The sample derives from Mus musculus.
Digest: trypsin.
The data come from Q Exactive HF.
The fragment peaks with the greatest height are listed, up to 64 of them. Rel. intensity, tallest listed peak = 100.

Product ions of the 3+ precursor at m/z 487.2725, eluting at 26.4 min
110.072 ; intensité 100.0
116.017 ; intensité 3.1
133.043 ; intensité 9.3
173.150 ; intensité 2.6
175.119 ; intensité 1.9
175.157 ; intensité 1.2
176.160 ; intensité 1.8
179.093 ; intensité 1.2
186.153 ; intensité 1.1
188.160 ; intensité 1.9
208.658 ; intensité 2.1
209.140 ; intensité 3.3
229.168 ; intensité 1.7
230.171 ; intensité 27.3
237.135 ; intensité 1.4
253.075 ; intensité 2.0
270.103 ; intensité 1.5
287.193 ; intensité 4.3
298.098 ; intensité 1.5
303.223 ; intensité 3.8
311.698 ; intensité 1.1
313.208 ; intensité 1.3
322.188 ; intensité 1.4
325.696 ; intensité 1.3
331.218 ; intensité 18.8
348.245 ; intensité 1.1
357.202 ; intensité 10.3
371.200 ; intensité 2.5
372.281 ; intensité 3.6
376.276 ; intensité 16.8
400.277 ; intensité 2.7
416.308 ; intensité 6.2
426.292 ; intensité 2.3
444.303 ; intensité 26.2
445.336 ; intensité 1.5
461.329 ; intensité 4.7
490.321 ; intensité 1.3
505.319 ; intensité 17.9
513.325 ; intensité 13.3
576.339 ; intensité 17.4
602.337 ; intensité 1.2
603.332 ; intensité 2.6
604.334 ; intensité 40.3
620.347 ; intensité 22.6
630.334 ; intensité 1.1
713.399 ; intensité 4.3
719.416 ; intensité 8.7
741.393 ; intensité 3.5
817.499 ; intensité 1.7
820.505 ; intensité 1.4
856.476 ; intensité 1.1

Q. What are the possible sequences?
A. [+229.1629]-TIC[+57.0215]HVDEK[+229.1629], confident, 99%

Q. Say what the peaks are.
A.
ion	m/z
immonium H	110.072
immonium C(cam)	133.043
HV-CO internal	209.140
cleaved tag	230.171
HV internal	237.135
C[+57.0215]H-CO internal	270.103
C[+57.0215]H internal	298.098
a1	303.223
b1	331.218
b4++	371.200
y1	376.276
a2	416.308
b2-H2O	426.292
b2	444.303
y2	505.319
a3	576.339
y3-H2O	602.337
b3	604.334
y3	620.347
a4	713.399
y4	719.416
b4	741.393
y5	856.476

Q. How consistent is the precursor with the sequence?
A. We calculate m/z 487.2708, so the error is +3.4 ppm.

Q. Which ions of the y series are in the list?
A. y1, y2, y3, y4 and y5.

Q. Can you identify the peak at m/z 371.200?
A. At m/z 371.200: b4++, corresponding to the first 4 residues (TICH), charge 2+.